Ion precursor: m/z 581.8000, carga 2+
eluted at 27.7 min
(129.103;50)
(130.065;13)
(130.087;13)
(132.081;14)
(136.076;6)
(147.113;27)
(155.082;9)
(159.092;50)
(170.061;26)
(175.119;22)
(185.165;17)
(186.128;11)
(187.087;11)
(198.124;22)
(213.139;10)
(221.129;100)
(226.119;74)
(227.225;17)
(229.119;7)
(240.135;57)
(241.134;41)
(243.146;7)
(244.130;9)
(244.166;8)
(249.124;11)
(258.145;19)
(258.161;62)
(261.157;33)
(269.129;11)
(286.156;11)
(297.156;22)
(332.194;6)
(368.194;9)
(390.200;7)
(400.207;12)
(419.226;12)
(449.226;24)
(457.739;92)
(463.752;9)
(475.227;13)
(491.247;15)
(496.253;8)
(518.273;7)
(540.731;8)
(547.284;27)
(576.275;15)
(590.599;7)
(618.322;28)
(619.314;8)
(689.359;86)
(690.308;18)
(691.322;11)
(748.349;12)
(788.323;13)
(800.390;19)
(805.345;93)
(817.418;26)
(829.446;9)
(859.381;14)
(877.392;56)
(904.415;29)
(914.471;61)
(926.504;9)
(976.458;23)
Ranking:
* TFPQAAGASANK: 99%
Calculated monoisotopic mass: 1161.5778 Da
Precursor error: +6.5 ppm
Bonds covered: 9 of 11
Organism: Danio rerio
Measured neutral mass: 1161.585 Da
Stretches of unproven order: T1-F2, G7-A8
Peak annotations:
ion	m/z
a2	221.129
y10^2+	457.739
y8	689.359
y10	914.471
y1-H2O	129.103
y2	261.157
y7	618.322
y1	147.113
y6	547.284
y9	817.418
y10-NH3^2+	449.226
internal PQA	297.156
y9-NH3	800.390
y1-NH3	130.087
y4	419.226
y9-H2O^2+	400.207
b2	249.124
internal PQAA	368.194
y2-NH3	244.130
internal PQAAGA	496.253
y2-H2O	243.146
y3	332.194
Probable co-eluting peptide: WVEEQTENK, 2+, precursor 581.77. Ions: b2 286.156, y3 390.200, y4 491.247, y6 748.349, y7 877.392, y8 976.458

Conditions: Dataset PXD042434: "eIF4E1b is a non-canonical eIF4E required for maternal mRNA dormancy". Sampled organism(s): Danio rerio. The enzyme used for digestion was trypsin. Fragmentation mode: HCD.